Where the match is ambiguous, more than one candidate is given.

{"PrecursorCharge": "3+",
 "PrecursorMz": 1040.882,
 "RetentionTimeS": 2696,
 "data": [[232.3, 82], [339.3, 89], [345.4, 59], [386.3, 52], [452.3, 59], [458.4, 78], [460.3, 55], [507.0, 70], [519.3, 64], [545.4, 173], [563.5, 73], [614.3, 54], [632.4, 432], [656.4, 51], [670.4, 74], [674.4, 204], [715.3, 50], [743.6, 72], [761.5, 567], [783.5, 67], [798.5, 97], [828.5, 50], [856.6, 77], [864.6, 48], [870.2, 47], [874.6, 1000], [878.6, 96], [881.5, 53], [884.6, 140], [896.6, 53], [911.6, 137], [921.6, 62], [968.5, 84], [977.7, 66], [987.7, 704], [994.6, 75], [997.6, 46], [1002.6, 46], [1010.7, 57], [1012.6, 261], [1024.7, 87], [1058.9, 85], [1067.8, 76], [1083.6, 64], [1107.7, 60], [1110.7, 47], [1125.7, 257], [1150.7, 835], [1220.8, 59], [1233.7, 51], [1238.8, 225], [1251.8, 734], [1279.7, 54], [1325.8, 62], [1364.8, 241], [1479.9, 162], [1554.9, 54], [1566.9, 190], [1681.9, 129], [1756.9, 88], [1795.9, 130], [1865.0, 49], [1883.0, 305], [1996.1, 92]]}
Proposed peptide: TLKSDEPLQLLSNDSDLTYILESSLIGR
Confidence in the match: 99%
Mods: none | Elemental formula: C136H226N34O49 | Calculated monoisotopic mass: 3119.6238 Da | Explained intensity: 81% | Bond coverage: 21 of 27 | Precursor neutral mass: 3119.624 Da | Stretches of unproven order: T1-E6, G27-R28
Assigned peaks: 232.3 -> y2; 345.4 -> y3; 458.4 -> y4; 545.4 -> y5; 632.4 -> y6; 761.5 -> y7; 874.6 -> y8; 987.7 -> y9; 1150.7 -> y10; 1251.8 -> y11; 1364.8 -> y12; 1479.9 -> y13; 1566.9 -> y14; 1681.9 -> y15; 1795.9 -> y16; 1883.0 -> y17; 1996.1 -> y18; 674.4 -> b6; 386.3 -> b7++; 884.6 -> b8; 1012.6 -> b9; 507.0 -> b9++; 1125.7 -> b10; 563.5 -> b10++; 1238.8 -> b11; 1325.8 -> b12; 1554.9 -> b14; 1756.9 -> b16; 1067.8 -> b19++; 1233.7 -> y11-H2O; 1865.0 -> y17-H2O; 656.4 -> b6-H2O; 994.6 -> b9-H2O; 1107.7 -> b10-H2O; 1220.8 -> b11-H2O; 1058.9 -> b19-H2O++

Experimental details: Recorded for this sample: run type: fraction series; organism: Candidatus Nanohaloarchaeum antarcticus with Halorubrum lacusprofundi (enrichment co-culture); material: cells (whole cell protein extract); extract: SDS-PAGE gel slice, in-gel trypsin digest; fraction: gel slice 52-95 kDa. Proteins were proteolysed with trypsin. Data were collected on Orbitrap Fusion Lumos. Fragments were measured at unit resolution, so match them within 0.5 m/z.